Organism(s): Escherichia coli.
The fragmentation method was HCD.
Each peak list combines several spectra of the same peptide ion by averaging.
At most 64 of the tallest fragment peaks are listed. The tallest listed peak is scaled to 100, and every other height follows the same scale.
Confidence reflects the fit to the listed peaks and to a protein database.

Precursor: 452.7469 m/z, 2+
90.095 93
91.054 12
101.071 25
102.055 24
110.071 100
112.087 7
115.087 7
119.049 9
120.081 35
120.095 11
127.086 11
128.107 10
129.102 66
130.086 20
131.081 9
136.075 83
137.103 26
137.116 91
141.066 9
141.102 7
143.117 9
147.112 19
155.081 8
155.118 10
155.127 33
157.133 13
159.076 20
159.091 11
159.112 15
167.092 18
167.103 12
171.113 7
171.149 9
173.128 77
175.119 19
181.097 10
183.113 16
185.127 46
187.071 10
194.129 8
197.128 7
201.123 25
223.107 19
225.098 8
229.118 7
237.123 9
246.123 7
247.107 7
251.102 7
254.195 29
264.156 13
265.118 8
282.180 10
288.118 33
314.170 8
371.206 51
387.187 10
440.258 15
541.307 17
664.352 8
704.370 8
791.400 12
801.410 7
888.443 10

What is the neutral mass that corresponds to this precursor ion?
903.479 Da. Working: subtract the proton mass 1.00728 from the m/z, then multiply by 2.

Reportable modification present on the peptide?
Yes. Mods: a heavy SILAC label on K8.

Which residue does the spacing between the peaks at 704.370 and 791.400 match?
Difference 87.030, in line with serine (S) (residue mass 87.032).

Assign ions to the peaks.
y1 +K[Label:13C(6)15N(2)]: 155.127
y2 +V: 254.195
y4 +GE: 440.258
y5 +T: 541.307
y6 +Y: 704.370
y7 +S: 791.400
b2 +LS: 201.123
y1-H2O: 137.116
b2-H2O: 183.113
a2: 173.128
int(TGE): 288.118
int(TGEV): 387.187
imm E: 102.055
imm Y: 136.075

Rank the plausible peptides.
{"LSYTGEVK[Label:13C(6)15N(2)]": "very strong, 99%"}

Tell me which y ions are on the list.
y1, y2, y4, y5, y6 and y7.